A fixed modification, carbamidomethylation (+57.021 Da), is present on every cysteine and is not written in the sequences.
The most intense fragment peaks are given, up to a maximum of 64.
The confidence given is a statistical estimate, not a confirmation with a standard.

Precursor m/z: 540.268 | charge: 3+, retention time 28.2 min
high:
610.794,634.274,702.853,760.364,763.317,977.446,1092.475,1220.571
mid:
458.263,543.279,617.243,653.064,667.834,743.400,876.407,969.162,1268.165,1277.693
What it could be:
1. VDAIKDTLENDEEK | 99%
Modified residues: none | Chemical formula: C67H111N17O29 | Matched intensity: 87% | Bonds covered: 8 of 13 | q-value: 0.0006 | Observed mass: 1617.782 Da | Order not shown by the fragments: A3-I4, N10-K14
Matched peaks: 634.274 = y5, 763.317 = y6, 876.407 = y7, 977.446 = y8, 1092.475 = y9, 1220.571 = y10, 610.794 = y10^2+, 702.853 = y12^2+, 760.364 = y13^2+, 743.400 = b7, 617.243 = y5-NH3, 458.263 = int. IKDT

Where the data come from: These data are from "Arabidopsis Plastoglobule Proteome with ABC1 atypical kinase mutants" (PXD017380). The biological material was derived from Arabidopsis thaliana. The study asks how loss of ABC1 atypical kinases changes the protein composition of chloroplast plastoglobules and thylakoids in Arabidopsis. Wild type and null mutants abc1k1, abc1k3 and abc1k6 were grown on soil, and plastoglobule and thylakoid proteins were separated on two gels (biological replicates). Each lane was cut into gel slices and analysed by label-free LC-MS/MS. The sample: strain: Col-0; time: 2.5 weeks growth; medium: soil, 16 hour photoperiod. The sample was digested using trypsin. Tandem mass spectra were obtained on Q Exactive.